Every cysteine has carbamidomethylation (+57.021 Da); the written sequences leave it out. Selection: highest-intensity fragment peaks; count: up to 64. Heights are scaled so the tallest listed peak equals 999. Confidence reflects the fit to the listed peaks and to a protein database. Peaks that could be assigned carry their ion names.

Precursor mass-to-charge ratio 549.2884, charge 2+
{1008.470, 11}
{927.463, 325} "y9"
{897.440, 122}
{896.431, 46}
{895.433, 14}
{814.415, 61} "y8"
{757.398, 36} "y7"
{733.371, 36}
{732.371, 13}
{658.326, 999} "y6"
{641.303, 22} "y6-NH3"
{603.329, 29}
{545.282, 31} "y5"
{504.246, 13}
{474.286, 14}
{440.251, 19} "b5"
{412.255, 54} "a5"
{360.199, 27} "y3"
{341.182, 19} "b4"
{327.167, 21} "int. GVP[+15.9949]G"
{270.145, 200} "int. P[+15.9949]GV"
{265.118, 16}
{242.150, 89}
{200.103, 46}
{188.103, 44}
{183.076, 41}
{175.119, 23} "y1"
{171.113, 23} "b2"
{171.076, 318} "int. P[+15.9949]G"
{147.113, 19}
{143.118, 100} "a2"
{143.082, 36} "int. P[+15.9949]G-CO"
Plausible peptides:
1. GLP[+15.9949]GVP[+15.9949]GQQGR - leaning
Measured neutral mass: 1096.562 Da

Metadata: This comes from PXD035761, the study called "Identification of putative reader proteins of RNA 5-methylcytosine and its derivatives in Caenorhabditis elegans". This sample is of Caenorhabditis elegans origin. Conditions of this sample: material: whole worm lysate, RNA bait pulldown; time: gravid adult; medium: NGM plates with E. coli HB101. Digest: trypsin. What were the spectra measured on? Q Exactive. Fragments with a clear isotope pattern were recalculated as singly charged ions.